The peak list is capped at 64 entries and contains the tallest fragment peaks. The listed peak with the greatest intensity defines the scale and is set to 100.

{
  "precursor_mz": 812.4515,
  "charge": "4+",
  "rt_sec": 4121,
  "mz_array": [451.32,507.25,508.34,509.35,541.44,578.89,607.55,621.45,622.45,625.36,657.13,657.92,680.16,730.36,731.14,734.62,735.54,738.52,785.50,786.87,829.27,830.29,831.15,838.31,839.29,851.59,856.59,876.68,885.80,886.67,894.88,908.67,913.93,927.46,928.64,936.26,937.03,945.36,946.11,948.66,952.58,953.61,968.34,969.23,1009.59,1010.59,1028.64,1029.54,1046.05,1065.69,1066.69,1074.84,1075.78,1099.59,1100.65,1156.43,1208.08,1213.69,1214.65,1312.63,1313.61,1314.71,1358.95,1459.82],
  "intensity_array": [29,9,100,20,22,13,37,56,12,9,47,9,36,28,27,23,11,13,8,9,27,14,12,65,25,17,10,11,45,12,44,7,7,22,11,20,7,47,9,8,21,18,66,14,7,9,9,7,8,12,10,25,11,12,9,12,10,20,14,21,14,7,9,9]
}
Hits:
1) (itraq8)-YVW(diox)AATAGGVFQSITPAEIDVIIGK(itraq8) [fairly high, 85%]
Modifications: an iTRAQ 8-plex tag on the N-terminus, dioxidation on W3 and an iTRAQ 8-plex tag on K25; Error: -0.9 ppm; Bonds covered: 15 of 24; From protein: Profilin-2 (Pfn2, Q9EPC6); Neutral mass: 3245.777 Da; Residues the ladder does not order: Y1-A4, F11-S13, I14-T15, P16-I19
Identified fragments: 451.32 = y1, 508.34 = y2, 621.45 = y3, 734.62 = y4, 948.66 = y6, 1358.95 = y10, 680.16 = y10++, 786.87 = y12++, 968.34 = y15++, 1046.05 = y17++, 1074.84 = y18++, 856.59 = b4, 927.46 = b5, 1028.64 = b6, 1099.59 = b7, 1213.69 = b9, 607.55 = b9++, 1312.63 = b10, 657.13 = b10++, 838.31 = b13++, 945.36 = b15++, 1208.08 = b20++, 1010.59 = b6-H2O, 730.36 = y11++ or b11++, 785.50 = b3 or b12-H2O++, 885.80 = b14-H2O++ or y14-H2O++, 894.88 = y14++ or b14++, 1459.82 = y11 or b11, 509.35 = y2 isotope, 622.45 = y3 isotope, 735.54 = y4 isotope, 928.64 = b5 isotope, 1029.54 = b6 isotope, 1100.65 = b7 isotope, 1214.65 = b9 isotope, 1313.61 = b10 isotope

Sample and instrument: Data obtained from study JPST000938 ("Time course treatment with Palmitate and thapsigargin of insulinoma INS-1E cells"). Sample source (organism): Rattus rattus. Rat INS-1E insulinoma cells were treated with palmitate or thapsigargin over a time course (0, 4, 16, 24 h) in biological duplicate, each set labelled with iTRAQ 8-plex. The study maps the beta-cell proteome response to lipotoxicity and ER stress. Conditions of this sample: material: INS-1E insulinoma cells; strain: INS-1E. Enzyme: trypsin. Instrument: LTQ Orbitrap Velos, CID. Fragments were measured at unit resolution, so match them within 0.5 m/z.